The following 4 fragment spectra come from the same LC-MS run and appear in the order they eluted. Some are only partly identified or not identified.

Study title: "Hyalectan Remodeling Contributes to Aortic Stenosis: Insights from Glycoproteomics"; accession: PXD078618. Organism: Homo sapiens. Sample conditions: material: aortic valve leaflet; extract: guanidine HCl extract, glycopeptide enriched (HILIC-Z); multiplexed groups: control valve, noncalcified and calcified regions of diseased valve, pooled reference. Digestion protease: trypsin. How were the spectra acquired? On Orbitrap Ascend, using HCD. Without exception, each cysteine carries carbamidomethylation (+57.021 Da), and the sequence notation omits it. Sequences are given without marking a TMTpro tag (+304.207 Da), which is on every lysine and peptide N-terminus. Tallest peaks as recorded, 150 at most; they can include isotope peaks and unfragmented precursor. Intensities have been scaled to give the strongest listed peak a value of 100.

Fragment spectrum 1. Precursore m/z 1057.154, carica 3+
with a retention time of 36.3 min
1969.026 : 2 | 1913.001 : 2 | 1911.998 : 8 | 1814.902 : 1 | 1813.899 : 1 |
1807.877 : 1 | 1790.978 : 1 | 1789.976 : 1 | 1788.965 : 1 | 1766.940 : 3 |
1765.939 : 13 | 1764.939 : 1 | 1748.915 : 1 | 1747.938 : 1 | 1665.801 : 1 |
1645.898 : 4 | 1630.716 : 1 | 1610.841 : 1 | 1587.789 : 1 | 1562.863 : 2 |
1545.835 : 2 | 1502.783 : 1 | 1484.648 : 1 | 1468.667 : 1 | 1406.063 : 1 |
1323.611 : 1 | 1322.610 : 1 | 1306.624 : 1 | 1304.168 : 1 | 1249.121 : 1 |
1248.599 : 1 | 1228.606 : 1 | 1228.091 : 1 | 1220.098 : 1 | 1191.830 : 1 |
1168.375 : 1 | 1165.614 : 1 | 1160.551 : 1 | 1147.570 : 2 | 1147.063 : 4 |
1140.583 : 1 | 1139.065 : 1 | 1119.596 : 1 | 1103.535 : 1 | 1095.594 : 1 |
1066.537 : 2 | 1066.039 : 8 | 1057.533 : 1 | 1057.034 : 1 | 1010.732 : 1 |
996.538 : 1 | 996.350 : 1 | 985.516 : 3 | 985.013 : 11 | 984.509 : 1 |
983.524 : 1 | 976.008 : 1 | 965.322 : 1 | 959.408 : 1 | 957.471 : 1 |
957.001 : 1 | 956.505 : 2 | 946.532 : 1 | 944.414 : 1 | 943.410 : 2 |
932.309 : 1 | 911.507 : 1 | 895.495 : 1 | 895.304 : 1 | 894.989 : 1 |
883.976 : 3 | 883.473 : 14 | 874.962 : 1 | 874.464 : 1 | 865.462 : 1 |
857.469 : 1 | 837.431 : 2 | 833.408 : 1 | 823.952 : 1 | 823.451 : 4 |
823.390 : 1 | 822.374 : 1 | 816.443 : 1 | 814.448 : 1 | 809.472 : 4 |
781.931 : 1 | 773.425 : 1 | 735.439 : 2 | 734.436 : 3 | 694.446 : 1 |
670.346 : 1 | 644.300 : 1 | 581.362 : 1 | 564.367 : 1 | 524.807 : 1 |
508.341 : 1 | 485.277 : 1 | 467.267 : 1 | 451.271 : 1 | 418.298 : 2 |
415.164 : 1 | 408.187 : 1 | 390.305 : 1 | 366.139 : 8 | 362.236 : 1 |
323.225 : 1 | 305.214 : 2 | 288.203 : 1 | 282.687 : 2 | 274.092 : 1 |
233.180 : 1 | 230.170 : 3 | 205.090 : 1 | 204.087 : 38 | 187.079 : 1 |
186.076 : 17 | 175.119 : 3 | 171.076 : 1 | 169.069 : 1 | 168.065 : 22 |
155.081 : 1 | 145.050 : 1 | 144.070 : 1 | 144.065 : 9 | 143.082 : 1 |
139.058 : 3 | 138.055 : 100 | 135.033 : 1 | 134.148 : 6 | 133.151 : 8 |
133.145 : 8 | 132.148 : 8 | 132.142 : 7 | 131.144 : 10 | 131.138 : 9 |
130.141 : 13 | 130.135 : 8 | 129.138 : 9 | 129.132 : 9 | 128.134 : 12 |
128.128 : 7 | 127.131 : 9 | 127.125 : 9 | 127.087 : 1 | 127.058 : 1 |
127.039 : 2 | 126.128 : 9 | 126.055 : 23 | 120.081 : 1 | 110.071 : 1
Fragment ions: 126.13 -> reporter, 127.13 -> reporter, 127.13 -> reporter, 128.13 -> reporter, 128.13 -> reporter, 129.13 -> reporter, 129.14 -> reporter, 130.14 -> reporter, 130.14 -> reporter, 131.14 -> reporter, 131.14 -> reporter, 132.14 -> reporter, 132.15 -> reporter, 133.15 -> reporter, 133.15 -> reporter, 134.15 -> reporter, 138.06 -> oxonium HexNAc fragment, 139.06 -> oxonium HexNAc fragment isotope, 144.07 -> oxonium HexNAc fragment, 168.07 -> oxonium HexNAc-2H2O, 169.07 -> oxonium HexNAc-2H2O isotope, 175.12 -> y1, 186.08 -> oxonium HexNAc-H2O, 187.08 -> oxonium HexNAc-H2O isotope, 204.09 -> oxonium HexNAc, 205.09 -> oxonium HexNAc isotope, 305.21 -> intact tag, 366.14 -> oxonium HexHexNAc, 418.30 -> b1, 809.47 -> b4, 883.47 -> Y1++, 883.98 -> Y1++ isotope, 946.53 -> b5, 956.51 -> Y1+Fuc++, 957.00 -> Y1+Fuc++ isotope, 985.01 -> Y2++, 985.52 -> Y2++ isotope, 1066.04 -> Y3++, 1066.54 -> Y3++ isotope, 1147.06 -> Y4++, 1147.57 -> Y4++ isotope, 1228.09 -> Y5++, 1562.86 -> Y0, 1765.94 -> Y1, 1766.94 -> Y1 isotope, 1912.00 -> Y1+Fuc, 1913.00 -> Y1+Fuc isotope, 1969.03 -> Y2
Proposed peptide: LYLDHNN(HexNAc4Hex4Fuc1)LTR - 90%
Modifications: an N-glycan of composition HexNAc4Hex4Fuc1 on N7
Cleavages seen: 4 of 9

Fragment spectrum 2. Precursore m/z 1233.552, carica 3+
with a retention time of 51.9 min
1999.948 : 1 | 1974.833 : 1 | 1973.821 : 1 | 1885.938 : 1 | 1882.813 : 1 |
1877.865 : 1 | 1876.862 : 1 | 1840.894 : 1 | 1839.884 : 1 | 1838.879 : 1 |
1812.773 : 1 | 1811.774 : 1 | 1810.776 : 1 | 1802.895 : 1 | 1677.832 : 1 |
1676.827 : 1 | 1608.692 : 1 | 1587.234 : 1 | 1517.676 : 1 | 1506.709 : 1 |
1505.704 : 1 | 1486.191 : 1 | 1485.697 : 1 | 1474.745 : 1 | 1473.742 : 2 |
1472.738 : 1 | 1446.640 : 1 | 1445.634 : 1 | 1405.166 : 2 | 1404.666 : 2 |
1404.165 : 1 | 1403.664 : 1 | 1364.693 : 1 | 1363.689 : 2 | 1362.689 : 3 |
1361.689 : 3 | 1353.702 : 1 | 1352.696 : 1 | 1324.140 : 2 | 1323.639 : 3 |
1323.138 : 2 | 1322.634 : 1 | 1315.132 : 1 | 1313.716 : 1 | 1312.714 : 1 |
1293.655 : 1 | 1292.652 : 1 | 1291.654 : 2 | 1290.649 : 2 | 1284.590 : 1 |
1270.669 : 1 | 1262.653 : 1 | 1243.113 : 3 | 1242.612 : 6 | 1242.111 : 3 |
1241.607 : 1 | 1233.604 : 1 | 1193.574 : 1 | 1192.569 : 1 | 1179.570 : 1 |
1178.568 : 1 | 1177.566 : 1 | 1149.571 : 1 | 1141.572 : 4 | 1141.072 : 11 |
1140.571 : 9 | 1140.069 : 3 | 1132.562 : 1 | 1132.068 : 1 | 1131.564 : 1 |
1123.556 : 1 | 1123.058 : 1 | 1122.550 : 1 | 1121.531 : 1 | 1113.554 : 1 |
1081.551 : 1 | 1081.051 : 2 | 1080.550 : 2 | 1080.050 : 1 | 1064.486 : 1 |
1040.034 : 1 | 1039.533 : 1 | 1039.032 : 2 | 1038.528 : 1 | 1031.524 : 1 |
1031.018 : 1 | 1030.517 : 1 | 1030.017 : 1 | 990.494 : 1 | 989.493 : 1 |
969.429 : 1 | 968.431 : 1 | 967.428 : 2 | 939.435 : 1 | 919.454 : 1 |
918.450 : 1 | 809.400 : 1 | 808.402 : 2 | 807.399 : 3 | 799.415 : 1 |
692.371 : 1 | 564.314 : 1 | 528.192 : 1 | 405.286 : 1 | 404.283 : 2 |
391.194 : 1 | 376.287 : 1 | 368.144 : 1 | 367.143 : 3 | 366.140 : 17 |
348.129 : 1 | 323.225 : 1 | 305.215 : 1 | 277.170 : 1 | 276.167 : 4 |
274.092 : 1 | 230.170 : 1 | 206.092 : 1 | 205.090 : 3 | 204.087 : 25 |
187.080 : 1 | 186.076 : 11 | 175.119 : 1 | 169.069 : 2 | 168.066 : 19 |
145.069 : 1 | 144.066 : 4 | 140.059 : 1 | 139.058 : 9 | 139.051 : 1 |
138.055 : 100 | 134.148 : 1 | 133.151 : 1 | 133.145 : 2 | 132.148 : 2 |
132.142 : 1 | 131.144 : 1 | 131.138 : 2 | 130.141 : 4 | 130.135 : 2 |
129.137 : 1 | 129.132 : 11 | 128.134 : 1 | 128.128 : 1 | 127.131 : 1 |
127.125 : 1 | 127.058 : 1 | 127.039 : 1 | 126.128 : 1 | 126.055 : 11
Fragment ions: nothing assigned
Proposed peptide: not identified

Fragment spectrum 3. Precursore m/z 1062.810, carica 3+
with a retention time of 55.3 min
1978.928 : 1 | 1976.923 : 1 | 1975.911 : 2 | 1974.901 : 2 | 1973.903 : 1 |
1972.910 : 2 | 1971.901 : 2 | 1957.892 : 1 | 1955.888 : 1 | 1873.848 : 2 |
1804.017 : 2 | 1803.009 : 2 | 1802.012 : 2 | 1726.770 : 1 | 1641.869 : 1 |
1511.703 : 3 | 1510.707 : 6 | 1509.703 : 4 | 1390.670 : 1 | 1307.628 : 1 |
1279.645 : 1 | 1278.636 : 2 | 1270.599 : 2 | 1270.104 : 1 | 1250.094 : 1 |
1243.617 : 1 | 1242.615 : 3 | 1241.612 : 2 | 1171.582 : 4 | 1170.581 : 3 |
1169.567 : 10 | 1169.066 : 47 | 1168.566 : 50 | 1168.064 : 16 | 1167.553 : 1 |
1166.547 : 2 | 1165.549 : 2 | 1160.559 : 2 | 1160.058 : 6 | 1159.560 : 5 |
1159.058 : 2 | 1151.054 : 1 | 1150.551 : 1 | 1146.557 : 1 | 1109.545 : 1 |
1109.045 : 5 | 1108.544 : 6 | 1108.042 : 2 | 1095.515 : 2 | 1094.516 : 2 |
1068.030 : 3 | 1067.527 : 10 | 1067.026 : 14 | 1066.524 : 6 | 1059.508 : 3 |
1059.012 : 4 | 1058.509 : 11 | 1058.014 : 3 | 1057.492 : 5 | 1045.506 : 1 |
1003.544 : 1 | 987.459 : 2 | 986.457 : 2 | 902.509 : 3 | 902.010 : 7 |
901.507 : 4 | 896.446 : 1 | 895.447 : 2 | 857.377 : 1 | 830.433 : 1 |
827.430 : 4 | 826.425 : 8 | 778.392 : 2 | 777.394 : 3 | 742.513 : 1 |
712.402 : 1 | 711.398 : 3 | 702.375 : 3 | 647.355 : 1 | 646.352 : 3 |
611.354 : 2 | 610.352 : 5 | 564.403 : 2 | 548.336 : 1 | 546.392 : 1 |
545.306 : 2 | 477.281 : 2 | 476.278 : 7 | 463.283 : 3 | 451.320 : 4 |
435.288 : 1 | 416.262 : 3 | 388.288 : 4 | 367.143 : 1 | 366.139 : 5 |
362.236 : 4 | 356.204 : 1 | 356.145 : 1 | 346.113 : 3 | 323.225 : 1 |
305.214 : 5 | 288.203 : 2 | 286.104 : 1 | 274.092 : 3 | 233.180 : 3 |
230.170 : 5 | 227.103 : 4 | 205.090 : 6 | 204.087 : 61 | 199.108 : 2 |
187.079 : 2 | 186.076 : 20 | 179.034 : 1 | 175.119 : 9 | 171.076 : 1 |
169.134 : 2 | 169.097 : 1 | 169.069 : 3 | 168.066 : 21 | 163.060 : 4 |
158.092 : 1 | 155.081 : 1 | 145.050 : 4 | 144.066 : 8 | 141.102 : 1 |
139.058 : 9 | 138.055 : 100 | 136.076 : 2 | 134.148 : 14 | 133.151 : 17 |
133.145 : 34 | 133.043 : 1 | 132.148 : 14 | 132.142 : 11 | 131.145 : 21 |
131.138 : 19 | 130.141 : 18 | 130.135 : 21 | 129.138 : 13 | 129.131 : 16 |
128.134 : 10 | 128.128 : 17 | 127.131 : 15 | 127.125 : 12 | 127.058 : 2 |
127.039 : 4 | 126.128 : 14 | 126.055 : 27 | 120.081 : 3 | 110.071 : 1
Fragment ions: 120.08 -> imm F, 126.13 -> reporter, 127.13 -> reporter, 127.13 -> reporter, 128.13 -> reporter, 128.13 -> reporter, 129.13 -> reporter, 129.14 -> reporter, 130.14 -> reporter, 130.14 -> reporter, 131.14 -> reporter, 131.15 -> reporter, 132.14 -> reporter, 132.15 -> reporter, 133.04 -> imm C(cam), 133.15 -> reporter, 133.15 -> reporter, 134.15 -> reporter, 138.06 -> oxonium HexNAc fragment, 139.06 -> oxonium HexNAc fragment isotope, 144.07 -> oxonium HexNAc fragment, 158.09 -> y1-NH3, 168.07 -> oxonium HexNAc-2H2O, 169.07 -> oxonium HexNAc-2H2O isotope, 175.12 -> y1, 186.08 -> oxonium HexNAc-H2O, 187.08 -> oxonium HexNAc-H2O isotope, 204.09 -> oxonium HexNAc, 205.09 -> oxonium HexNAc isotope, 288.20 -> y2, 305.21 -> intact tag, 362.24 -> b1, 366.14 -> oxonium HexHexNAc, 367.14 -> oxonium HexHexNAc isotope, 416.26 -> y3, 435.29 -> a2, 463.28 -> b2, 545.31 -> y4, 610.35 -> b3, 611.35 -> b3 isotope, 646.35 -> y5, 647.36 -> y5 isotope, 711.40 -> b4, 712.40 -> b4 isotope, 777.39 -> y6, 778.39 -> y6 isotope, 826.43 -> b5, 827.43 -> b5 isotope, 986.46 -> b6, 987.46 -> b6 isotope, 1057.49 -> b7, 1066.52 -> Y0++, 1067.03 -> Y0++ isotope, 1067.53 -> Y0++ 2nd isotope, 1068.03 -> Y0++ 3rd isotope, 1168.06 -> Y1++, 1241.61 -> b9, 1242.62 -> b9 isotope, 1243.62 -> b9 2nd isotope
Proposed peptide: GTFTDCALAN(HexNAc2Hex4)MTEQIR - 90%
Modifications: an N-glycan of composition HexNAc2Hex4 on N10
Cleavages seen: 14 of 15

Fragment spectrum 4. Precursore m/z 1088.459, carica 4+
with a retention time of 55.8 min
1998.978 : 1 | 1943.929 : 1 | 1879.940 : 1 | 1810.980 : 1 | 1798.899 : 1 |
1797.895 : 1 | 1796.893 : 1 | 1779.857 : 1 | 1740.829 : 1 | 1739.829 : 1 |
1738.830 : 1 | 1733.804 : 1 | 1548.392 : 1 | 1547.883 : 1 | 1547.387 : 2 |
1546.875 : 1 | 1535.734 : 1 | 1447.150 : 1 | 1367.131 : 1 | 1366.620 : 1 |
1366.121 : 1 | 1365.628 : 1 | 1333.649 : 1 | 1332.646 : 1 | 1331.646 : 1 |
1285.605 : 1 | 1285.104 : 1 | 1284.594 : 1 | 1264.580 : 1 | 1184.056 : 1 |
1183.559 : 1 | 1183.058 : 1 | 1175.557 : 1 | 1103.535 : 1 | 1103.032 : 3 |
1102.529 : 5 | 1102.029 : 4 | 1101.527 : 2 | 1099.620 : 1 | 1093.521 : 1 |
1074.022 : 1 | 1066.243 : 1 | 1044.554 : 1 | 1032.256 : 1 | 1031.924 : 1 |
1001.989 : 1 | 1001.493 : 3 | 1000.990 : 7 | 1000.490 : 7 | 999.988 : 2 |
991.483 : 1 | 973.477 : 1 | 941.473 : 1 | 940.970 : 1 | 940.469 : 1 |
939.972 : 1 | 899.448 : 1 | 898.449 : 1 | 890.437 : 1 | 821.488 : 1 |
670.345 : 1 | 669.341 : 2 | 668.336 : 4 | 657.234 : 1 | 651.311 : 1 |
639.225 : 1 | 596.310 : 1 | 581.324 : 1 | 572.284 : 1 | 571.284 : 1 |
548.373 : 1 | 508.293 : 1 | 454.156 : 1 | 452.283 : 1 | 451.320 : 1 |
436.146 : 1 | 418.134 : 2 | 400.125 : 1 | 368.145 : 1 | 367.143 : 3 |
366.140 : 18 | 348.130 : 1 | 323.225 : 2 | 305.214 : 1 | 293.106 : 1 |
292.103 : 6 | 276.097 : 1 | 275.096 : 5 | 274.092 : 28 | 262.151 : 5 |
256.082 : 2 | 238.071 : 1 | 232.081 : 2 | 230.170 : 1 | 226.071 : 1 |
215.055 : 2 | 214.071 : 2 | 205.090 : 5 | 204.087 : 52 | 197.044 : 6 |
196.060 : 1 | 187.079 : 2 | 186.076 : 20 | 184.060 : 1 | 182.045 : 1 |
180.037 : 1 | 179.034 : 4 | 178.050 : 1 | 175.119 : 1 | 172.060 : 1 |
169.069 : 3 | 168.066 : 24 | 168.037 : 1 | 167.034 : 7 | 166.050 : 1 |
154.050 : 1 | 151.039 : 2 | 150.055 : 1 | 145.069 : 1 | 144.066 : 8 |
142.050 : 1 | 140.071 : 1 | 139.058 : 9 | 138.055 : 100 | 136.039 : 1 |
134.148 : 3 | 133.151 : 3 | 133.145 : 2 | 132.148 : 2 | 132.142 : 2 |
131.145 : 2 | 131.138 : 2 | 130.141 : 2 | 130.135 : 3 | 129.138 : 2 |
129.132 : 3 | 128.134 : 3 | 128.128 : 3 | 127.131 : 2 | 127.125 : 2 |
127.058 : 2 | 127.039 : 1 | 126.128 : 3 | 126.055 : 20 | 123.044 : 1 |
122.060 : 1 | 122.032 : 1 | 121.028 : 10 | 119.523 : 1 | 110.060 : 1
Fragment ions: nothing assigned
Proposed peptide: no confident match